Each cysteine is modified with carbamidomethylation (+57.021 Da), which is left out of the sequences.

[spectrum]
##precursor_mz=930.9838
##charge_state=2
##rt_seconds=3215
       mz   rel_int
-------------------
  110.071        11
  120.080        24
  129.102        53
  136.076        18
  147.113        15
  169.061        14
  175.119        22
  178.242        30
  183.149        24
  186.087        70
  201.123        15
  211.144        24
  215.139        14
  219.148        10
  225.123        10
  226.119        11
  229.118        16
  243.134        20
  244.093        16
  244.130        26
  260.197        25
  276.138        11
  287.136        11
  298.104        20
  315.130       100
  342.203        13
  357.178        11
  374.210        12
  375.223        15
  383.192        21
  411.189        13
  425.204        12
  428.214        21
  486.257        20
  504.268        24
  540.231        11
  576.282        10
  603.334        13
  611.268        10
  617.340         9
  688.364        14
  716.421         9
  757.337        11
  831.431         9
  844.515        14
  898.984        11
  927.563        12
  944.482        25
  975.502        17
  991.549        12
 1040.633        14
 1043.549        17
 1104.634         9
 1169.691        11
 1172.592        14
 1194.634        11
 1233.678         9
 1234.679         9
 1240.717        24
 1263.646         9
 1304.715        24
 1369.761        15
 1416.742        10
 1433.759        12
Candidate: ANELEAEIM[+15.9949]KIVEDKL
Reliability: 99%
Formula: C80H137N19O29S | Theoretical neutral mass: 1859.9550 Da | Cleavages seen: 13 of 15 | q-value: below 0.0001
Annotation:
260.197 → y2
375.223 → y3
504.268 → y4
603.334 → y5
716.421 → y6
844.515 → y7
991.549 → y8
1104.634 → y9
1233.678 → y10
617.340 → y10(2+)
1304.715 → y11
1433.759 → y12
186.087 → b2
315.130 → b3
428.214 → b4
757.337 → b7
486.257 → y4-H2O
1040.633 → y9-CH4SO
1240.717 → y11-CH4SO
1369.761 → y12-CH4SO
1416.742 → y12-NH3
169.061 → b2-NH3
298.104 → b3-NH3
411.189 → b4-NH3
540.231 → b5-NH3
611.268 → b6-NH3
1194.634 → b11-CH4SO
287.136 → a3
898.984 → precursor-CH4SO(2+)
201.123 → int. VE-CO
215.139 → int. EL-CO
225.123 → int. EL-H2O
229.118 → int. VE
243.134 → int. EL
244.093 → int. NE
244.130 → int. DK
276.138 → int. M[+15.9949]K
342.203 → int. IVE
357.178 → int. NEL
1234.679 → y10 13C

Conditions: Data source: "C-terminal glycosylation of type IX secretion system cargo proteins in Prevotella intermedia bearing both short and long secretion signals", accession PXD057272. The sample is from Prevotella intermedia ATCC 25611 = DSM 20706. The sample: strain: ATCC 25611; medium: brain-heart infusion and tryptic soy broth with hemin, vitamin K and cysteine; time: 24 h growth. Digestion protease: trypsin. The mass spectrometer was Orbitrap Fusion Lumos.